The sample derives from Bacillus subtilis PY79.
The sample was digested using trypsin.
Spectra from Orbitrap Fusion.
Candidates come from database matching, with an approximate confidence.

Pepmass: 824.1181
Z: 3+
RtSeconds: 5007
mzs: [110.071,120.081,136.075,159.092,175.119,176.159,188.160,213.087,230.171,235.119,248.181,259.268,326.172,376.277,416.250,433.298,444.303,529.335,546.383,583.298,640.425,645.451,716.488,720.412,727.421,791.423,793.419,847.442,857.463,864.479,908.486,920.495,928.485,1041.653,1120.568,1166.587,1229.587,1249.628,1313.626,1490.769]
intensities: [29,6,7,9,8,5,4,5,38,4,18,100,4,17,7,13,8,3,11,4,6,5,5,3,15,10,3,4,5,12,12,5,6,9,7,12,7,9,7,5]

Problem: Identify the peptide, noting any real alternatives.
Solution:
  (tmt)-M(ox)LATEHWDTVPDIAVLGK(tmt), confident

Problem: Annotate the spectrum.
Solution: 376.277 [y1 +K(tmt)], 433.298 [y2 +G], 546.383 [y3 +L], 645.451 [y4 +V], 716.488 [y5 +A], 1041.653 [y8 +PDI], 791.423 [b5], 928.485 [b6 +H], 1229.587 [b8 +WD], 727.421 [b5-64], 864.479 [b6-64], 326.172 [int. PDI], 110.071 [imm. H], 159.092 [imm. W], 230.171 [whole tag]

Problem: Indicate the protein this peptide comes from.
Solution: Uncharacterized aminotransferase YodT (yodT, O34662), residues 251 to 268.

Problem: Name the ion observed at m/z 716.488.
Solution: That peak, m/z 716.488, is y5: the last 5 residues (AVLGK), charge 1+.